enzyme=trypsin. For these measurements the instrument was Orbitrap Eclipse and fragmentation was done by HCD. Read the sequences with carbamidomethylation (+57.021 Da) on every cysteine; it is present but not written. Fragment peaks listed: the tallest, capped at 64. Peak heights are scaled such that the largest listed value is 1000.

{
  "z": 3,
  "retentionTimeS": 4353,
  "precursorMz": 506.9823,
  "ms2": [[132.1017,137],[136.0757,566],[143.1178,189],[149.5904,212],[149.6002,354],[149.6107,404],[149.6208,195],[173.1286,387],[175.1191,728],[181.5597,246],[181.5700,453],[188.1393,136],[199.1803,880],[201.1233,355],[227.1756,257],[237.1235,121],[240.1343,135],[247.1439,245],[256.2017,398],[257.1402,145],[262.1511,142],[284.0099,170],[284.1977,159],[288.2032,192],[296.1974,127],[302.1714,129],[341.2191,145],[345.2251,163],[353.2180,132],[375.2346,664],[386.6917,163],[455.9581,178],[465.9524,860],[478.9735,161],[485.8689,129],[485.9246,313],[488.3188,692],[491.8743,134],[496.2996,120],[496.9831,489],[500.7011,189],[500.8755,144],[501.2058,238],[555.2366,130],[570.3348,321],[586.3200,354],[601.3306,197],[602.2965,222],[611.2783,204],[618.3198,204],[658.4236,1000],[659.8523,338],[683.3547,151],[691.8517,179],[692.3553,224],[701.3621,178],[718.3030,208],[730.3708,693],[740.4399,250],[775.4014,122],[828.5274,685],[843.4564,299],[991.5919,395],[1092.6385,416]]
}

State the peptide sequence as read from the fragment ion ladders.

Precursor at m/z 506.9823 and 3+, hence neutral mass 1517.925 Da.

y ions in order from the C-terminus, measured from water plus a proton (19.018):
y1 175.1191: +156.1013 = R
y2 288.2032: +113.0841 = L/I
y3 375.2346: +87.0314 = S
y4 488.3188: +113.0842 = L/I
y 658.4236: +170.1048 = a gap consistent with A + V, or G + L/I
y 828.5274: +170.1038 = a gap consistent with A + V, or G + L/I
y 991.5919: +163.0645 = Y
y 1092.6385: +101.0466 = T
From the final y ion to the whole peptide (MH+): 426.29 = unidentified residues

These singly charged ions give only part of the sequence: [426.29 Da]TY[170.1038 Da][170.1048 Da]LSLR. Each L may be isoleucine.

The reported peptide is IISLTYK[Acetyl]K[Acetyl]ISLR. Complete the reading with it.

Gap 426.29 -> IISL (426.284)
Gap 170.1038 -> K[Acetyl] (170.106)
Gap 170.1048 -> K[Acetyl] (170.106)
Peptide mass: 1517.918 Da (calculated).

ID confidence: fairly confident
Fragment matches:
136.08	Imm-Y
143.12	Imm-K(ac)
175.12	y1
199.18	a2
227.18	b2
288.20	y2
296.20	b3-18
302.17	internal SLT
375.23	y3
488.32	y4
496.30	y7(2+)
658.42	y5
828.53	y6
991.59	y7
1092.64	y8